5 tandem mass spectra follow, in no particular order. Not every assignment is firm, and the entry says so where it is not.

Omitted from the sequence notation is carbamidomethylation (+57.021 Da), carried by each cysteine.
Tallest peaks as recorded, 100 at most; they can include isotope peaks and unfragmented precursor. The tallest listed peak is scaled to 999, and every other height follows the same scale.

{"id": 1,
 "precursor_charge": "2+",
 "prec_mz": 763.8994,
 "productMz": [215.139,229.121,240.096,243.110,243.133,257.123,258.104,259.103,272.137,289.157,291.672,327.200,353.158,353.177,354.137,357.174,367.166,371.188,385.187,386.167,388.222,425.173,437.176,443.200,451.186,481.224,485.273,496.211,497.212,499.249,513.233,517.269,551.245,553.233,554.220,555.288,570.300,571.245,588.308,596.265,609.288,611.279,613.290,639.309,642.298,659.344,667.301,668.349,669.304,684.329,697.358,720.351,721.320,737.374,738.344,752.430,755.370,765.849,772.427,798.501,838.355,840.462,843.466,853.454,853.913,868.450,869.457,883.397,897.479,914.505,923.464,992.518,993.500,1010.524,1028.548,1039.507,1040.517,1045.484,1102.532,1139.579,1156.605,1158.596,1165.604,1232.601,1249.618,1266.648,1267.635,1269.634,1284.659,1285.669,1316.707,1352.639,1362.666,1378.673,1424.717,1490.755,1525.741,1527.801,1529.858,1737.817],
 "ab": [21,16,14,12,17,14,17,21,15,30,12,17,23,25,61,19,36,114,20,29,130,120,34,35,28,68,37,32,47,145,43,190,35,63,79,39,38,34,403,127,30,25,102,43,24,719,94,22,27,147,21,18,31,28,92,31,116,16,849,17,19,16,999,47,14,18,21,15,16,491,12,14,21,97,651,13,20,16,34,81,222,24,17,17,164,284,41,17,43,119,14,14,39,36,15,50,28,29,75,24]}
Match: LEQQNAALAAEVNR (very strong, 99%)
Fragment annotation: y2 +NR (289.16); y3 +V (388.22); y4 +E (517.27); y5 +A (588.31); y6 +A (659.34); y7 +L (772.43); y8 +A (843.47); y9 +A (914.51); y10 +N (1028.55); y11 +Q (1156.61); y12 +Q (1284.66); b2 +LE (243.13); b3 +Q (371.19); b4 +Q (499.25); b5 +N (613.29); b6 +A (684.33); b7 +A (755.37); b8 +L (868.45); b10 +AA (1010.52); b11 +E (1139.58); y2-NH3 (272.14); y5-H2O (570.30); y9-NH3 (897.48); y12-H2O (1266.65); y12-NH3 (1267.64); b3-H2O (353.18); b5-NH3 (596.27); b6-NH3 (667.30); b7-NH3 (738.34); b10-H2O (992.52); b10-NH3 (993.50); a2 (215.14); int. QN (243.11); int. QQ (257.12); int. AALA (327.20); int. EQQ (386.17); b8 iso1 (869.46)

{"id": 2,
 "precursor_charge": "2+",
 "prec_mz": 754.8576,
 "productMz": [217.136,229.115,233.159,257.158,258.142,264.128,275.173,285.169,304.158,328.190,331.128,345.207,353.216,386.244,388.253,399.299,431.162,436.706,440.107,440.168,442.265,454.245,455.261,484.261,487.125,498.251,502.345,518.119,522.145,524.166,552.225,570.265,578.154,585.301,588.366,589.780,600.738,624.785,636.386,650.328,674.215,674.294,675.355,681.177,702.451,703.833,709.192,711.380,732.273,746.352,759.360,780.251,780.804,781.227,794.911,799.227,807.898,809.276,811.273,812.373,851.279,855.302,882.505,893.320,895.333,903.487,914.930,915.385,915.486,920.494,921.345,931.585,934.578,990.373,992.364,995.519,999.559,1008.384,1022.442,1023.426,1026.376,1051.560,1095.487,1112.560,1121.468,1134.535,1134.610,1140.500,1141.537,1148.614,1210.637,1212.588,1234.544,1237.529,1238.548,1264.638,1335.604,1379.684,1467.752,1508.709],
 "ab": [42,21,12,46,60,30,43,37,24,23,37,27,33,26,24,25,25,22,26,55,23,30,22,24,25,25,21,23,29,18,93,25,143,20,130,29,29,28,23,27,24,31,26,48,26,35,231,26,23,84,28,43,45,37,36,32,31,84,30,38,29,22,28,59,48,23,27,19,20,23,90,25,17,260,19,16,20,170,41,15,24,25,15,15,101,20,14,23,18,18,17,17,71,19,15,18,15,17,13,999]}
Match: M[Oxidation]DMSN[Ammonia-loss]MVLSLIQK (very weak, 15%) or MDM[Oxidation]SN[Ammonia-loss]MVLSLIQK (very weak, 15%) or MDMSN[Ammonia-loss]M[Oxidation]VLSLIQK (very weak, 5%)
Fragment annotation, assuming the first: y2 +QK (275.17); y3 +I (388.25); y5 +SL (588.37); b5 (578.15); b6 +M (709.19); b8 +VL (921.35); b9 +S (1008.38); b10 +L (1121.47); b11 +I (1234.54); y2-H2O (257.16); y2-NH3 (258.14); b9-H2O (990.37); prec-NH3^2 (746.35); prec (1508.71); int. SLIQ (442.27)

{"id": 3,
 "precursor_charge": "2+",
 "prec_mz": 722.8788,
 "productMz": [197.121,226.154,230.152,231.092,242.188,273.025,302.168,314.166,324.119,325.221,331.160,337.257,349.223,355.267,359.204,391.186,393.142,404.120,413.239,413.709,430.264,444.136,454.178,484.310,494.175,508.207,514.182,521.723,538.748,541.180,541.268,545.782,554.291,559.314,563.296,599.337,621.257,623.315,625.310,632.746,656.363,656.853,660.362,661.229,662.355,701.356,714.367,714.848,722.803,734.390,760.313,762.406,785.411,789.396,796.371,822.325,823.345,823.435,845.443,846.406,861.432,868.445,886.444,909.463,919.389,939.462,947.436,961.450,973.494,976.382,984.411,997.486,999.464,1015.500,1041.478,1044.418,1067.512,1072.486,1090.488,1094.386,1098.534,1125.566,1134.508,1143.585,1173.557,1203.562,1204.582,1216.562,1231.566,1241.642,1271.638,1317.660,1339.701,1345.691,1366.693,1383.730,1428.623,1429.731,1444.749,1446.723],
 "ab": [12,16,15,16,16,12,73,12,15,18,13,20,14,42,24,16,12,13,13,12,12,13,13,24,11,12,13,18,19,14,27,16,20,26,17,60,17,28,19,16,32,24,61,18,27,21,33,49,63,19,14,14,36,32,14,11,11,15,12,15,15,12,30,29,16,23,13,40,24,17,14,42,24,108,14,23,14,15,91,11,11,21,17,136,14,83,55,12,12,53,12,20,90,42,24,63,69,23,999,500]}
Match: KIIEN[Deamidated]GETEKPVS (very strong, 99%)
Fragment annotation: y3 +PVS (302.17); y4 +K (430.26); y5 +E (559.31); y6 +T (660.36); y7 +E (789.40); y8 +G (846.41); y9 +N[Deamidated] (961.45); y10 +E (1090.49); y11 +I (1203.56); b2 +KI (242.19); b3 +I (355.27); b4 +E (484.31); b5 +N[Deamidated] (599.34); b6 +G (656.36); b7 +E (785.41); b8 +T (886.44); b9 +E (1015.50); b10 +K (1143.59); b12 +PV (1339.70); y4-NH3 (413.24); y10-H2O (1072.49); b3-H2O (337.26); b8-H2O (868.45); b9-H2O (997.49); b10-H2O (1125.57); b10-H2O^2 (563.30); prec-NH3^2 (714.37); prec (1444.75); int. KPV (325.22)

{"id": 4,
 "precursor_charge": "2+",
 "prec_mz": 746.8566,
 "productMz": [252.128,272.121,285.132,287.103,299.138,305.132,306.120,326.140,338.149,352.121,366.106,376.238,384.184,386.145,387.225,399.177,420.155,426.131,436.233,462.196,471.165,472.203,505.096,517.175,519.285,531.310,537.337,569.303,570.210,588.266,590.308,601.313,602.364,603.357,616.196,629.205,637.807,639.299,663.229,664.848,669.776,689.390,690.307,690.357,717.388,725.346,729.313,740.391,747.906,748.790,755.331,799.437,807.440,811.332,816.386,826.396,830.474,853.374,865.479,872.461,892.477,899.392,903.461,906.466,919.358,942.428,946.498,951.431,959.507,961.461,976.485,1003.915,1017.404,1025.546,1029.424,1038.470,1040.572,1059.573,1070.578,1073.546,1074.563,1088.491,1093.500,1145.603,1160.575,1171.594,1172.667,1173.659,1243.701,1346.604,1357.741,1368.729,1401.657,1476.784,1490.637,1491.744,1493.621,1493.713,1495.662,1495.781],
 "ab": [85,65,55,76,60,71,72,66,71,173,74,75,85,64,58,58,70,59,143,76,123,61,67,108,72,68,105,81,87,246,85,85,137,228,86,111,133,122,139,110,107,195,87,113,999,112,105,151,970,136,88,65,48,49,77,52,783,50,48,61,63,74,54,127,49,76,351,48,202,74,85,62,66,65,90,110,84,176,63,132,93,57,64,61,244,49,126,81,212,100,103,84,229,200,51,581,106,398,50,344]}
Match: SGGMSNELN[Deamidated]NIISR (strong, 85%)
Fragment annotation: y5 (602.36); y6 +N[Deamidated] (717.39); y7 +L (830.47); y8 +E (959.51); y9 +N (1073.55); y10 +S (1160.58); b5 (420.16); b7 +NE (663.23); y11-NH3^2 (637.81); b6-NH3 (517.18); int. NELN[Deamidated] (472.20)

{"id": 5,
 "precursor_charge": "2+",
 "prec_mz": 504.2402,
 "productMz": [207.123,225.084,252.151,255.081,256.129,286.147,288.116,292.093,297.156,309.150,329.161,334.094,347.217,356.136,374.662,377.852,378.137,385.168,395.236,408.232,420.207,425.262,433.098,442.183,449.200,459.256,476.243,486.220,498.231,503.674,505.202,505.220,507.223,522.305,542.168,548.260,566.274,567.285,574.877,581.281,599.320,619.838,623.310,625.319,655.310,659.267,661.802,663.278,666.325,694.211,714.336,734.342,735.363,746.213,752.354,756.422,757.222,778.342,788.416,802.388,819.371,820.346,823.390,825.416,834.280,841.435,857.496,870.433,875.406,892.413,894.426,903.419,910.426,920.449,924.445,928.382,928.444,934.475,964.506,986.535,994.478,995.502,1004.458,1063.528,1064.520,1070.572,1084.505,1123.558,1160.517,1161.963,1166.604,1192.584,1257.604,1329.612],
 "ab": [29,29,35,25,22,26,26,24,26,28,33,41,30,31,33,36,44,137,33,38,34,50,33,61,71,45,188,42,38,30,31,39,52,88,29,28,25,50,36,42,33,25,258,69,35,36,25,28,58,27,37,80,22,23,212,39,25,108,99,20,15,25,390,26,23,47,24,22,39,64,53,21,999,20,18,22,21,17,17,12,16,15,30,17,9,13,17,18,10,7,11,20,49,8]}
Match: PSAEFSVDR (very strong, 99%)
Fragment annotation: y4 (476.24); y5 +F (623.31); y6 +E (752.35); y7 +A (823.39); y8 +S (910.43); b3 +PSA (256.13); b4 +E (385.17); y6-H2O (734.34); y8-H2O (892.41); int. SAE (288.12); int. FSVD (449.20)

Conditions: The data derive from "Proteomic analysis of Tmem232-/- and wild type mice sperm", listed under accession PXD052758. Species: Mus musculus. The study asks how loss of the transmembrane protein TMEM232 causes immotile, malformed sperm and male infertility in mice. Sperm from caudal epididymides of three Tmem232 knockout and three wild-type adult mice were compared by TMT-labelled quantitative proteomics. Digest: trypsin. These spectra were measured on timsTOF Pro. Multiply charged fragments may be listed at their singly charged m/z, since the data were charge-deconvoluted.